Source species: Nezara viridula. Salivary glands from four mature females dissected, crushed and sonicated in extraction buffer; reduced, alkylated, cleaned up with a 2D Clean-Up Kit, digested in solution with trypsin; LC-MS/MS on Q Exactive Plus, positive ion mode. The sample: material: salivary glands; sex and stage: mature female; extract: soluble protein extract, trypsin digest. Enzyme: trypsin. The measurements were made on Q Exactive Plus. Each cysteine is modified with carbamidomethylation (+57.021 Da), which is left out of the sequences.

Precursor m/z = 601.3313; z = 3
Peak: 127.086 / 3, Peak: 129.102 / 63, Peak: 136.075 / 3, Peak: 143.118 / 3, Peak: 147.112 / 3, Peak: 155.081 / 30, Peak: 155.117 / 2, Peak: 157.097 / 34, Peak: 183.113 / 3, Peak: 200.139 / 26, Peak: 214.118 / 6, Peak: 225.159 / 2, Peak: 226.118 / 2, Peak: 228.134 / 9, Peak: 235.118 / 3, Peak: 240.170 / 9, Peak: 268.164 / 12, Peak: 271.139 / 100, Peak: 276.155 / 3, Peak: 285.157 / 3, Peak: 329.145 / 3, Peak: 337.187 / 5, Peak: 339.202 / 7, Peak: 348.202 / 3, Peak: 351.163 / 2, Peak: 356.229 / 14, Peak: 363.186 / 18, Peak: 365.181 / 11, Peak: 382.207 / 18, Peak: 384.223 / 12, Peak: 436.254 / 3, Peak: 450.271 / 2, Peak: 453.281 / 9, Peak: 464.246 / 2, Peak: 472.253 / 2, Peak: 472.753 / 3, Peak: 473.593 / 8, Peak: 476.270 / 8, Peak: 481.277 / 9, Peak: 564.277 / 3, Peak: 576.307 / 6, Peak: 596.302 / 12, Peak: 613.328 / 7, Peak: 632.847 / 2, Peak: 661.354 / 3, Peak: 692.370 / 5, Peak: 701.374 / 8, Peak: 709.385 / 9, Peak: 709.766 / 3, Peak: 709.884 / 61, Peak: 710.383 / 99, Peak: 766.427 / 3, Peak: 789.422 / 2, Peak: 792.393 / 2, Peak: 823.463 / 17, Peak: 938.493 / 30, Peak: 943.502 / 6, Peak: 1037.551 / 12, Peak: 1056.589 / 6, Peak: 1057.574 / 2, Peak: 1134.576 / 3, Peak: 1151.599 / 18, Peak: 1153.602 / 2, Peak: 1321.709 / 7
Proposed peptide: GVNLPGINVDLPHISEK (0.99)
PTMs: none
Share of listed intensity explained: 87%
Cleavages seen: 15 of 16
Protein: Pyruvate kinase (NEZAVI_LOCUS10826, A0A9P0MR38)
Precursor neutral mass: 1800.972 Da
Assignments:
127.086 internal PG-CO
129.102 a2
147.112 y1
155.081 internal PG
157.097 b2
200.139 internal NL-CO
214.118 internal VN
228.134 internal NL
235.118 internal PH
268.164 internal LPG
271.139 b3
276.155 y2
285.157 internal GIN
329.145 internal NVD
348.202 internal LPH
356.229 a4
363.186 y3
382.207 internal NLPG
384.223 b4
453.281 a5
464.246 b5-NH3
476.270 y4
481.277 b5
564.277 internal PHISE
576.307 y10++
596.302 y5-NH3
613.328 y5
632.847 y11++
661.354 y12++
692.370 y6-H2O
701.374 y13-NH3++
709.884 y13++
710.383 y6
766.427 y14++
823.463 y7
938.493 y8
1037.551 y9
1134.576 y10-NH3
1151.599 y10
1321.709 y12